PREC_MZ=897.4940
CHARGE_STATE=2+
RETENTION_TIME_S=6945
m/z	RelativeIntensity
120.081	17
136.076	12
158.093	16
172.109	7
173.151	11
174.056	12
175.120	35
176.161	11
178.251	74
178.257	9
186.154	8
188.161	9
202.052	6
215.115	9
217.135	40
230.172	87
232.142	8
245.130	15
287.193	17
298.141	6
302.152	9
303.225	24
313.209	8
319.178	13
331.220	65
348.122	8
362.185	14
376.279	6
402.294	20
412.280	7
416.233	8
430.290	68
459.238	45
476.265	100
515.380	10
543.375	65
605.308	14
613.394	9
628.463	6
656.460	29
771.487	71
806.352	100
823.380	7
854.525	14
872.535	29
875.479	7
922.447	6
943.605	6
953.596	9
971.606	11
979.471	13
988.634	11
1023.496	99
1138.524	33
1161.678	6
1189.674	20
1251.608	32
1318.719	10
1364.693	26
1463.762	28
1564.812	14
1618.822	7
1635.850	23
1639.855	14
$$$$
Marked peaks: 175.120 y1+ | 232.142 y2+ | 476.265 y4+ | 605.308 y5+ | 823.380 y6+ | 922.447 y7+ | 1023.496 y8+ | 1138.524 y9+ | 1251.608 y10+ | 1364.693 y11+ | 1463.762 y12+ | 331.220 b1+ | 430.290 b2+ | 543.375 b3+ | 656.460 b4+ | 771.487 b5+ | 872.535 b6+ | 971.606 b7+ | 1189.674 b8+ | 1318.719 b9+ | 158.093 y1-NH3+ | 215.115 y2-NH3+ | 362.185 y3-NH3+ | 459.238 y4-NH3+ | 806.352 y6-NH3+ | 412.280 b2-H2O+ | 854.525 b6-H2O+ | 953.596 b7-H2O+ | 303.225 a1+ | 402.294 a2+ | 515.380 a3+ | 628.463 a4+ | 943.605 a7+ | 1161.678 a8+ | 217.135 internal PF-CO | 245.130 internal PF | 302.152 internal PFG | 348.122 internal W(+31.99)E | 120.081 immonium F | 230.172 cleaved tag
Ranked matches:
1. (+229.16)-TVLIDTVW(+31.99)EPFGR [0.90]
Elemental formula: C80[13C]4H129N18[15N]O24 | Bonds covered: 11 of 12 | Protein match: Beta-lactamase domain protein (Dhaf_1187, B8G130) | Position in protein: 45-57 | Residues whose order the peaks leave open: P10-F11

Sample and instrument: The specimen is from Desulfitobacterium hafniense DCB-2. Experimental condition: strain: DCB-2; material: cells; extract: OFF-Gel peptide fraction; fraction: 01. Enzyme used for proteolysis: trypsin. MS2 spectra: HCD, acquired on Orbitrap Fusion Lumos.